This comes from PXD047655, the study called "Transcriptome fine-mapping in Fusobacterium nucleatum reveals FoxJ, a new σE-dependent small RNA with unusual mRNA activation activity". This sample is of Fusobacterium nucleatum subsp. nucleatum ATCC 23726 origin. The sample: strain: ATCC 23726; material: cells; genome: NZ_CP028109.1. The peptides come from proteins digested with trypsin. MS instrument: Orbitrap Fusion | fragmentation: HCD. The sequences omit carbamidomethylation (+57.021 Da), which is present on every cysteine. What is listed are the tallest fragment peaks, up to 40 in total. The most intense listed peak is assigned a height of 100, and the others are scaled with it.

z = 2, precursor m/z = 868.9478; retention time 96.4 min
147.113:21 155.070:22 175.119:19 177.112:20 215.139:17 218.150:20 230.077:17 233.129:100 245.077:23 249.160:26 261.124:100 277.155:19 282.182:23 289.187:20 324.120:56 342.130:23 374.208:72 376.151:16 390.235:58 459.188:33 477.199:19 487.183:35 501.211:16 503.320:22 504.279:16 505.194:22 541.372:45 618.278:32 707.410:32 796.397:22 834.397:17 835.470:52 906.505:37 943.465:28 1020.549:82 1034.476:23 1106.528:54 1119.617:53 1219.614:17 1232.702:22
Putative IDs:
* EDPYLVNAGAGFITAAK | 99%
Mods: none
Elemental formula: C79H121N19O25
Theoretical neutral mass: 1735.8781 Da
Mass error: +1.7 ppm
Matched intensity: 69%
Annotated peaks:
147.113: y1
218.150: y2
289.187: y3
390.235: y4
503.320: y5
707.410: y7
835.470: y9
906.505: y10
1020.549: y11
1119.617: y12
1232.702: y13
245.077: b2
342.130: b3
505.194: b4
618.278: b5
324.120: b3-H2O
487.183: b4-H2O
477.199: a4
215.139: IT internal
233.129: PY-CO internal
261.124: PY internal
374.208: PYL internal
376.151: DPY internal
Likely co-fragmented peptide: YLNEIYFGSGSYGIR, charge 2, m/z 869.93; its peaks: y1 175.119, b2 277.155, y8 796.397, y9 943.465, y10 1106.528, y11 1219.614